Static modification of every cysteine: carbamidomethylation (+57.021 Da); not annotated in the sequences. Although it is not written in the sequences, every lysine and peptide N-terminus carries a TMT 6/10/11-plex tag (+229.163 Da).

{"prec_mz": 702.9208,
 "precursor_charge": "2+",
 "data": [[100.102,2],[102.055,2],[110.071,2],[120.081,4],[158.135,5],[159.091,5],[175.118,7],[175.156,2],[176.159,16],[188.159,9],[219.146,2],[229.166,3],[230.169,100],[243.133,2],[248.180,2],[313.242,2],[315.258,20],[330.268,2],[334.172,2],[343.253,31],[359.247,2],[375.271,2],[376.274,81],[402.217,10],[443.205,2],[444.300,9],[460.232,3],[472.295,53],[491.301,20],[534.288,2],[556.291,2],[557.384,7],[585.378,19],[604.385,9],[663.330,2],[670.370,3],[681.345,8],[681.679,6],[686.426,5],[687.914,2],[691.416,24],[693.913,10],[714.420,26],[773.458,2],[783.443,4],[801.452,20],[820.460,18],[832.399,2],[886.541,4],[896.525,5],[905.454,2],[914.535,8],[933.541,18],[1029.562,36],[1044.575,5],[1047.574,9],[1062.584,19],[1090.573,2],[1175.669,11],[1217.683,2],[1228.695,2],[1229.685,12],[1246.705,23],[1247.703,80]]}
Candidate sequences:
1. LEIESIDK, 0.99
Chemical formula: C57[13C]8H111N11[15N]2O20
Monoisotopic mass: 1403.8277 Da
Matched intensity: 71%
Bonds covered: 7 of 7
Source protein: Vacuolar protein sorting-associated protein 35 (NEMVEDRAFT_v1g161846, A7RRD4)
Residues: 355-362
Organism: Nematostella vectensis
Annotation: intact tag 230.169; y1 376.274; b2 472.295; b7 1029.562; b1 343.253; b4 714.420; y4 691.416; b5 801.452; a1 315.258; y2 491.301; y7 1062.584; b3 585.378; y5 820.460; y6 933.541; y5-NH3²⁺ 402.217; prec-H2O²⁺ 693.913; a2 444.300; y3 604.385; b6 914.535; a3 557.384; a4 686.426; b6-H2O 896.525; y7-H2O 1044.575; b5-H2O 783.443; a6 886.541; a5 773.458; immonium E 102.055; y1-NH3 359.247; int EI 243.133

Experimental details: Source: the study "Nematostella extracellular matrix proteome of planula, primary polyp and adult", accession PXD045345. This sample is of Nematostella vectensis origin. Experimental condition: material: decellularized mesoglea (extracellular matrix). Protease for the digest: trypsin. Instrument of acquisition: Q Exactive.